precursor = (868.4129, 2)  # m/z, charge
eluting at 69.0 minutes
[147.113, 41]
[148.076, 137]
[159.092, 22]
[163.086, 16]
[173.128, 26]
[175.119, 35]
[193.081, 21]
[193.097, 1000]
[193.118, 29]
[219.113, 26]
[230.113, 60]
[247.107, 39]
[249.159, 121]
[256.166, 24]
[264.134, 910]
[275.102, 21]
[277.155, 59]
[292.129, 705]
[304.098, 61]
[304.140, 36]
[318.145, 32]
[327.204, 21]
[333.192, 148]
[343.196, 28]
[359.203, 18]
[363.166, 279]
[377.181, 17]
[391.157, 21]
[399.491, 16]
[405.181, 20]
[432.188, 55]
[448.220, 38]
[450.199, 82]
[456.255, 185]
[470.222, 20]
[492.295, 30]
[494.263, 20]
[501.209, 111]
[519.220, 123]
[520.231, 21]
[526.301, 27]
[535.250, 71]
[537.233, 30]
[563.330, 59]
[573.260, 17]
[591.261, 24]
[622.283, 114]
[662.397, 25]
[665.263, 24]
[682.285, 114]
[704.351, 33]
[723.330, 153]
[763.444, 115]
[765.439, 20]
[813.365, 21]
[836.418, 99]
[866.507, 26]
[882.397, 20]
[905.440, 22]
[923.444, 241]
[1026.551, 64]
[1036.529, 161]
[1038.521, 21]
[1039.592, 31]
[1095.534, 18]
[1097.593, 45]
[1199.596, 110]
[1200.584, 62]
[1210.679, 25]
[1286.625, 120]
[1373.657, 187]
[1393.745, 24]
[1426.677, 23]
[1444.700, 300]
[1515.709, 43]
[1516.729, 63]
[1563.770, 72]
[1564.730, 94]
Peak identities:
| m/z | ion |
|---|---|
| 147.113 | y(1) +K |
| 333.192 | y(2) +W |
| 448.220 | y(3) +D |
| 535.250 | y(4) +S |
| 622.283 | y(5) +S |
| 723.330 | y(6) +T |
| 836.418 | y(7) +L |
| 923.444 | y(8) +S |
| 1036.529 | y(9) +L |
| 1199.596 | y(10) +Y |
| 1286.625 | y(11) +S |
| 1373.657 | y(12) +S |
| 1444.700 | y(13) +A |
| 292.129 | b(2) +[Carbamidomethyl]-YA |
| 363.166 | b(3) +A |
| 450.199 | b(4) +S |
| 537.233 | b(5) +S |
| 905.440 | y(8)-H2O |
| 1426.677 | y(13)-H2O |
| 432.188 | b(4)-H2O |
| 519.220 | b(5)-H2O |
| 682.285 | b(6)-H2O |
| 882.397 | b(8)-H2O |
| 193.097 | a(1) |
| 264.134 | a(2) |
| 230.113 | internal-AAS |
| 249.159 | internal-YL-CO |
| 277.155 | internal-YL |
| 159.092 | Imm-W |
Peptide candidates:
1) [Carbamidomethyl]-YAASSYLSLTSSDWK (prob. 0.65)
2) other (prob. 0.35)
Measured neutral mass: 1734.811 Da

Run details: Source species: Bos taurus. Sample details: material: anterior pituitary; treatment: high plane of nutrition; time: 21 weeks of age. The protease here was trypsin. MS instrument: Q Exactive HF | fragmentation: HCD.